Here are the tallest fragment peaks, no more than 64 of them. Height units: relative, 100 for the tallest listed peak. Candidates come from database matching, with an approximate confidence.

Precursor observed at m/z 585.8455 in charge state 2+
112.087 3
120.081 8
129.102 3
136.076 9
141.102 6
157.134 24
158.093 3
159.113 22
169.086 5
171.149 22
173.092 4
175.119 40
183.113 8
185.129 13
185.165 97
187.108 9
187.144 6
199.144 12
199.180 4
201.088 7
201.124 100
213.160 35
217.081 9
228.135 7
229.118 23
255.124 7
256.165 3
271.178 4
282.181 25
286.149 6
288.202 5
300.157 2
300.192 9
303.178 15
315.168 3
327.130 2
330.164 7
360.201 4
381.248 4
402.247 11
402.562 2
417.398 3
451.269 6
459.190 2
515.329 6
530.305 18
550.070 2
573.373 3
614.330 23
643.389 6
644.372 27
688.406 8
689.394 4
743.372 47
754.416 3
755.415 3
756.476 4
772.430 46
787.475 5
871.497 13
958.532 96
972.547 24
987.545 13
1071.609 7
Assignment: VLSVQELVQR
Assignment confidence: 99%
Modifications: none
Formula: C51H91N15O16
Bond coverage: 9 of 9
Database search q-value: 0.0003
Species: Synechococcus elongatus
Measured neutral mass: 1169.676 Da
Order taken from the database: none
Ions assigned:
112.087 3 Imm-R-NH3
120.081 8 n/a
129.102 3 n/a
136.076 9 n/a
141.102 6 n/a
157.134 24 n/a
158.093 3 y1-NH3
159.113 22 int(SV-CO)
169.086 5 n/a
171.149 22 n/a
173.092 4 n/a
175.119 40 y1
183.113 8 int(LS-H2O)
185.129 13 n/a
185.165 97 a2
187.108 9 int(SV)
187.144 6 n/a
199.144 12 n/a
199.180 4 n/a
201.088 7 n/a
201.124 100 int(LS)
213.160 35 b2
217.081 9 n/a
228.135 7 int(VQ)
229.118 23 n/a
255.124 7 n/a
256.165 3 n/a
271.178 4 n/a
282.181 25 b3-H2O
286.149 6 y2-NH3
288.202 5 n/a
300.157 2 n/a
300.192 9 b3
303.178 15 y2
315.168 3 int(SVQ)
327.130 2 n/a
330.164 7 n/a
360.201 4 n/a
381.248 4 b4-H2O
402.247 11 y3
402.562 2 n/a
417.398 3 n/a
451.269 6 n/a
459.190 2 n/a
515.329 6 y4
530.305 18 n/a
550.070 2 n/a
573.373 3 n/a
614.330 23 n/a
643.389 6 n/a
644.372 27 y5
688.406 8 n/a
689.394 4 n/a
743.372 47 n/a
754.416 3 y6-H2O
755.415 3 n/a
756.476 4 n/a
772.430 46 y6
787.475 5 n/a
871.497 13 y7
958.532 96 y8
972.547 24 n/a
987.545 13 n/a
1071.609 7 y9

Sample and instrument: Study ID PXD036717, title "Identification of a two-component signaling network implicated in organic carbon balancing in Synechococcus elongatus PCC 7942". The sample analysed here came from Synechococcus elongatus PCC 7942 = FACHB-805. Sample conditions: strain: PCC 7942; material: cells; genotype: sucrose export strain (CscB-SPS); extract: streptavidin-enriched biotinylated proteins; comparison: RpaA-APEX2 bait versus parent strain without fusion. The digesting enzyme was trypsin. Instrument = Q Exactive. Fragment peaks have been charge-reduced to 1+ wherever their charge could be determined.